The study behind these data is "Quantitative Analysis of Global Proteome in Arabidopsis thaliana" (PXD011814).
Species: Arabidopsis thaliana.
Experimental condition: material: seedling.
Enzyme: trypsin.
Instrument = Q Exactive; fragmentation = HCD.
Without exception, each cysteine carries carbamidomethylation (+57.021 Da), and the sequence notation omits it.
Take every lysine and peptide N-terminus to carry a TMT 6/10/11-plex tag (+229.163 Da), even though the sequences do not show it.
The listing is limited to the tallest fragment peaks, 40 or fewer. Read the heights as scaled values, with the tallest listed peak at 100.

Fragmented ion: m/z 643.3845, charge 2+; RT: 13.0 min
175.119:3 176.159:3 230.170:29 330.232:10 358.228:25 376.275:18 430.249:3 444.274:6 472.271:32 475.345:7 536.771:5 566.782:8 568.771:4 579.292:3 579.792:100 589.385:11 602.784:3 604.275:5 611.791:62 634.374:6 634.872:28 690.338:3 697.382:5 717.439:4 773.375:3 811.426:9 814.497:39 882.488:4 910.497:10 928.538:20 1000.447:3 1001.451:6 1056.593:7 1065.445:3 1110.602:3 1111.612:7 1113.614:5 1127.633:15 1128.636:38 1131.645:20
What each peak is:
mz,ion
376.275,y1
475.345,y2
589.385,y3
717.439,y4
814.497,y5
928.538,y6
358.228,b1
472.271,b2
697.382,b4
811.426,b5
910.497,b6
330.232,a1
444.274,a2
634.374,parent-H2O++
634.872,parent-NH3++
230.170,tag ion
Match: QNPQNVK 99%
Molecular formula: C50[13C]8H98N14[15N]2O16
Calculated mass: 1284.7556 Da
Precursor mass error: -0.9 ppm
Explained intensity: 45%
Backbone bonds with an ion: 6 of 6
Measured neutral mass: 1284.754 Da
Order taken from the database: none